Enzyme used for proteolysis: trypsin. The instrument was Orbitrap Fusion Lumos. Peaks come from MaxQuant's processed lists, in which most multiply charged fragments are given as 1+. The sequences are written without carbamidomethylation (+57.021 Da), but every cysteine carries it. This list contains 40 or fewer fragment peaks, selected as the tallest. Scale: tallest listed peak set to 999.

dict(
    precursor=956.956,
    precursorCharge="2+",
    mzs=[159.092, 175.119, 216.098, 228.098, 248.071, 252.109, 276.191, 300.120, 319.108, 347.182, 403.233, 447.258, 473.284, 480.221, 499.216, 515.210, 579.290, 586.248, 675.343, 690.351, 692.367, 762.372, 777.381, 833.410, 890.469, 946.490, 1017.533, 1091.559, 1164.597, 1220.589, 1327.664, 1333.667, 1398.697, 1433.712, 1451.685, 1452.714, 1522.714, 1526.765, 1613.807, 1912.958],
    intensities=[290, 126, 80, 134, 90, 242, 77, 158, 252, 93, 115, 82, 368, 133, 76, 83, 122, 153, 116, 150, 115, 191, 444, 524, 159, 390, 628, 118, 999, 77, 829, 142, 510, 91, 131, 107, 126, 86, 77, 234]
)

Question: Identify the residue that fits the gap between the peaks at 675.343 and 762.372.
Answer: The interval measures 87.029 and matches serine (S), residue mass 87.032.

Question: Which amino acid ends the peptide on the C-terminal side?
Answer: R (arginine).

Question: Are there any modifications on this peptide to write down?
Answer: No reportable modification.

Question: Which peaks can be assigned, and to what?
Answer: 175.119 y1 +R; 473.284 y4 +GQL; 675.343 y6 +SD; 762.372 y7 +S; 833.410 y8 +A; 946.490 y9 +L; 1017.533 y10 +A; 1164.597 y11 +F; 1327.664 y12 +Y; 1398.697 y13 +A; 1526.765 y14 +Q; 1613.807 y15 +S; 300.120 b3 +SPD; 515.210 b5 +SQ; 586.248 b6 +A; 216.098 internal-SQ; 403.233 internal-FALA; 499.216 internal-PDSQA

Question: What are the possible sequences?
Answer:
1. SPDSQAYFALASSDGQLR (confident, 99%)

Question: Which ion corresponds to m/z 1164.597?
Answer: Ion: y11. m/z: 1164.597. Corresponds to the last 11 residues (FALASSDGQLR), charge 1+.

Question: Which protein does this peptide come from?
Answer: WD repeat-containing protein 43 (Wdr43, Q6ZQL4), residues 22 to 39.